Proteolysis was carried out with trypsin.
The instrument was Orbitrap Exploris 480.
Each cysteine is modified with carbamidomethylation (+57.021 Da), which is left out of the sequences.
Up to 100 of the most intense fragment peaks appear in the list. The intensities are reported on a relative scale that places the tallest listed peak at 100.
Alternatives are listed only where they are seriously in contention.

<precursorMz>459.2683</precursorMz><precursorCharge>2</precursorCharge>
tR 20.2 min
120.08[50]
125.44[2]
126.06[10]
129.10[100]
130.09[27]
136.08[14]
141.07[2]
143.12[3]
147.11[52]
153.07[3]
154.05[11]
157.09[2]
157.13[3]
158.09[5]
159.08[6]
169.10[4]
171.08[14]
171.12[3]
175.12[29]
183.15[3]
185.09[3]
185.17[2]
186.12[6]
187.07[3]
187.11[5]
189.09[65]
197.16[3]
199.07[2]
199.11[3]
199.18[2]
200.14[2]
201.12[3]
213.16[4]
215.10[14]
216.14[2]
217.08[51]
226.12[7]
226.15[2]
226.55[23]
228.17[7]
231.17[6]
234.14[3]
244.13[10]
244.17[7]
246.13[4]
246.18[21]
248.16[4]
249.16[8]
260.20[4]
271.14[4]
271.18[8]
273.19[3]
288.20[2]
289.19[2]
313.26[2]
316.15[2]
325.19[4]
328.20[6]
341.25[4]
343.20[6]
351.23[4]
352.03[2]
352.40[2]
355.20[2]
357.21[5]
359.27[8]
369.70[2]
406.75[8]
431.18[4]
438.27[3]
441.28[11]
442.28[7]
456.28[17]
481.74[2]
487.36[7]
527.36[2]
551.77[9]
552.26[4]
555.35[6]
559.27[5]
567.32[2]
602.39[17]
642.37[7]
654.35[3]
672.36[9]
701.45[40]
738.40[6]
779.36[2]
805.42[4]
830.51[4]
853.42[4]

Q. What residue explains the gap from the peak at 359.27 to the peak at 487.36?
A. The observed gap, 128.09, agrees with the residue mass of lysine (K), 128.09.

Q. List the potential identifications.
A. SEVDKIVK 99%

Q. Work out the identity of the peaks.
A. 129.10 y1-H2O+, 130.09 y1-NH3+, 147.11 y1+, 189.09 a2+, 199.07 b2-H2O+, 217.08 b2+, 228.17 y2-H2O+, 246.18 y2+, 316.15 b3+, 341.25 y3-H2O+, 343.20 internal VDK, 351.23 y6++, 357.21 internal DKI, 359.27 y3+, 406.75 y7-H2O++, 431.18 b4+, 456.28 internal VDKI, 487.36 y4+, 559.27 b5+, 602.39 y5+, 654.35 b6-H2O+, 672.36 b6+, 701.45 y6+, 830.51 y7+

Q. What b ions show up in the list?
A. b2, b3, b4, b5 and b6.